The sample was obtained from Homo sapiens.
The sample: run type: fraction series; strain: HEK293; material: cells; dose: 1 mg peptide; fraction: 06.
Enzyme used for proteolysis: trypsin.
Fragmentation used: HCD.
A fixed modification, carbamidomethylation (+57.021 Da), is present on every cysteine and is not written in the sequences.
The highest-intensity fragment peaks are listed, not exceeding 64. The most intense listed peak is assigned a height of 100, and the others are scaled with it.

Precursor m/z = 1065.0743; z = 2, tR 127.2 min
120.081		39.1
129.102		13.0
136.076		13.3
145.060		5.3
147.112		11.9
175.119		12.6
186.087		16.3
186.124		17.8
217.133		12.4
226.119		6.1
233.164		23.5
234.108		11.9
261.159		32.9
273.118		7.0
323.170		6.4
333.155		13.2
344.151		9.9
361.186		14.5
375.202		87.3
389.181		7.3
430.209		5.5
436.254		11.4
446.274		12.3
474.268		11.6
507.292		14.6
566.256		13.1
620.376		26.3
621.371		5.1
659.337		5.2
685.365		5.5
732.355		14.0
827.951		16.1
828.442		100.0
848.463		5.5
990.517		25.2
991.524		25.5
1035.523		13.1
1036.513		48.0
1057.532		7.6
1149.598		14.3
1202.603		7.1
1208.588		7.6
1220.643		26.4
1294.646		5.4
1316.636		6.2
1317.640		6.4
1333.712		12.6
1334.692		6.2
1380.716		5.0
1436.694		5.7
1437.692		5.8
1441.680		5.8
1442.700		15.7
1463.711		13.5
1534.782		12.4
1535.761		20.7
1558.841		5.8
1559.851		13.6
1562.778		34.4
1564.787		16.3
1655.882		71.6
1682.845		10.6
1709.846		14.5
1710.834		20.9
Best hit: FINVPPQIALPMYQ(deam)QLQK
Certainty: 35%
Runners-up: FINVPPQIALPMYQQLQ(deam)K - 35%; FINVPPQIALPMYQQ(deam)LQK - 25%
The fragments leave the site open.
Protein: BRCA2 and CDKN1A-interacting protein (BCCIP, Q9P287)
Measured neutral mass: 2128.134 Da
Identified fragments, assuming the first:
120.081		39.1 (F immonium)
129.102		13.0 (y1-H2O)
136.076		13.3 (Y immonium)
145.060		5.3 (?)
147.112		11.9 (y1)
175.119		12.6 (?)
186.087		16.3 (?)
186.124		17.8 (?)
217.133		12.4 (?)
226.119		6.1 (int. PQ)
233.164		23.5 (a2)
234.108		11.9 (?)
261.159		32.9 (b2)
273.118		7.0 (?)
323.170		6.4 (int. PPQ)
333.155		13.2 (?)
344.151		9.9 (?)
361.186		14.5 (?)
375.202		87.3 (b3)
389.181		7.3 (?)
430.209		5.5 (?)
436.254		11.4 (int. PPQI)
446.274		12.3 (a4)
474.268		11.6 (b4)
507.292		14.6 (int. PPQIA)
566.256		13.1 (?)
620.376		26.3 (int. PPQIAL)
621.371		5.1 (?)
659.337		5.2 (?)
685.365		5.5 (?)
732.355		14.0 (?)
827.951		16.1 (?)
828.442		100.0 (y14^2)
848.463		5.5 (?)
990.517		25.2 (?)
991.524		25.5 (?)
1035.523		13.1 (?)
1036.513		48.0 (y8)
1057.532		7.6 (?)
1149.598		14.3 (y9)
1202.603		7.1 (?)
1208.588		7.6 (?)
1220.643		26.4 (y10)
1294.646		5.4 (?)
1316.636		6.2 (?)
1317.640		6.4 (?)
1333.712		12.6 (y11)
1334.692		6.2 (?)
1380.716		5.0 (?)
1436.694		5.7 (?)
1437.692		5.8 (?)
1441.680		5.8 (?)
1442.700		15.7 (?)
1463.711		13.5 (?)
1534.782		12.4 (?)
1535.761		20.7 (?)
1558.841		5.8 (y13)
1559.851		13.6 (?)
1562.778		34.4 (?)
1564.787		16.3 (?)
1655.882		71.6 (y14)
1682.845		10.6 (?)
1709.846		14.5 (?)
1710.834		20.9 (?)
Probably mixed in: SGPFGQIFRPDNFVFGQSGA (2+), giving b2 145.060, y3 234.108, b4 389.181, y6 566.256, b9 990.517, b12 1316.636, y13 1441.680, b13 1463.711, b14 1562.778, b15 1709.846